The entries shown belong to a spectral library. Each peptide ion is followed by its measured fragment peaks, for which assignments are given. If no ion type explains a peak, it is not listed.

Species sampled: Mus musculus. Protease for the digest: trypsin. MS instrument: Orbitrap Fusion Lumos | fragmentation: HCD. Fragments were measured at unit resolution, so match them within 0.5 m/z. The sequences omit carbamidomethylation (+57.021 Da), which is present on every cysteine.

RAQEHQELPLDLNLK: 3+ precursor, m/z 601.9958
110.11	11	immonium H
129.21	21	a1 or y1-H2O
147.18	13	y1
375.68	50	b6^2+
440.36	98	b7^2+
496.98	100	b8^2+
592.83	43	b10-H2O^2+
596.44	49	parent-H2O^3+
622.34	37	b5
659.48	38	b11^2+
733.35	12	b6-NH3
773.22	10	b13^2+
Confidence in the match: firm

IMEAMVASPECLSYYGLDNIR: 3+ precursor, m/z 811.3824
136.18	39	immonium Y
175.33	7	y1
217.32	20	a2
227.22	7	b2-H2O
288.29	6	y2
374.26	10	b3
385.17	7	y3-NH3
402.40	13	y3
425.93	13	y7^2+
445.25	16	b4
517.25	25	y4
518.13	10	y4 iso1
576.49	21	b5
630.36	19	y5
647.28	9	a6
675.27	24	b6
676.36	8	b6 iso1
687.45	100	y6
688.59	27	y6 iso1
701.48	8	b13-H2O^2+
746.24	18	b7
747.34	10	b7 iso1
800.36	10	y13^2+
850.33	19	y7
851.49	8	y7 iso1
1013.43	10	y8
1100.70	16	y9
Confidence in the match: firm